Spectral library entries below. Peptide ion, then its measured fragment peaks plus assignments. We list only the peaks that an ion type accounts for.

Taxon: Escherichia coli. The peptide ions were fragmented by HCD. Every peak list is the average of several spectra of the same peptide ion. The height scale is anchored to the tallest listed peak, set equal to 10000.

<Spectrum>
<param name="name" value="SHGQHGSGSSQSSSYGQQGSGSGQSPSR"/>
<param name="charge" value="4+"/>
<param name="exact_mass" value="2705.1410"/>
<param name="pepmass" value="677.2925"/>
<mz>101.071 136.076 225.098 359.204 446.236 525.720 569.234 574.294 603.749 612.751 631.317 647.264 656.269 718.347 728.793 775.369 830.338 862.397 901.411 919.422 1047.483</mz>
<intensity>4424 6836 3785 3999 5362 2735 3030 1717 3239 2528 6859 6496 2932 2758 3139 8541 3999 4624 2344 10000 2409</intensity>
<label>"imm. Q" "imm. Y" "b2" "y3" "y4" "b11++" "b12++" "y5" "b13-H2O++" "b13++" "y6" "b14-H2O++" "b14++" "y7" "b15-H2O++" "y8" "b17++" "y9" "y10-H2O" "y10" "y11"</label>
</Spectrum>
Confidence in the match: 99%

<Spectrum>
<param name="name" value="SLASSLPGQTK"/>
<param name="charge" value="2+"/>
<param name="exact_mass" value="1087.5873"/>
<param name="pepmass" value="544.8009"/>
<mz>84.045 84.081 86.097 101.071 129.102 130.086 131.081 147.113 155.081 159.076 173.128 183.112 201.123 230.149 248.160 265.648 272.160 283.140 287.135 341.183 358.209 384.188 433.240 512.282 513.265 530.292 643.377 730.408 817.441 888.477</mz>
<intensity>1166 1757 5439 717 1736 408 186 589 270 425 10000 207 3547 185 491 399 564 1482 177 260 176 470 414 484 268 3730 256 212 321 442</intensity>
<label>"imm. Q-NH3" "imm. K-NH3" "imm. L/I" "imm. Q" "y1-H2O" "y1-NH3" "int AS-CO" "y1" "int PG" "int AS" "a2" "b2-H2O" "b2" "y2-H2O" "y2" "y5++" "b3" "int PGQ" "int GQT" "b4-H2O" "y3-H2O" "int PGQT" "y4" "y5-H2O" "y5-NH3" "y5" "y6" "y7" "y8" "y9"</label>
</Spectrum>
Confidence in the match: 99%

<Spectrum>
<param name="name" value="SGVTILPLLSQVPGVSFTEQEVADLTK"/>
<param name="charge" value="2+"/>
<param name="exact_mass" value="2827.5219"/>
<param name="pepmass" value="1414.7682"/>
<mz>129.102 155.082 197.129 216.098 240.135 244.129 248.161 258.145 315.167 327.167 329.183 341.182 345.177 361.245 411.262 430.266 440.251 458.262 476.274 488.254 539.318 543.353 547.310 553.336 571.350 589.300 646.380 668.401 775.425 903.483 1032.526 1133.577 1367.680 1602.821 1620.812</mz>
<intensity>909 621 754 1052 1434 2256 1013 1175 778 10000 828 2478 5088 796 1399 2042 6978 3093 1031 768 2617 825 1615 1537 1174 872 1248 805 948 1058 851 911 1225 869 4746</intensity>
<label>"y1-H2O" "int PG" "int VP" "int SQ" "int GVT-H2O" "b3" "y2" "int GVT" "int SQV" "b4-H2O" "int LSQ" "int PGVS" "b4" "y3" "int PLLS" "a5" "b5-H2O" "b5" "y4" "int PGVSF" "int PLLSQ" "a6" "y5" "b6-H2O" "b6" "int PGVSFT" "y6" "b7" "y7" "y8" "y9" "y10" "y12" "y15-H2O" "y15"</label>
</Spectrum>
Confidence in the match: 99%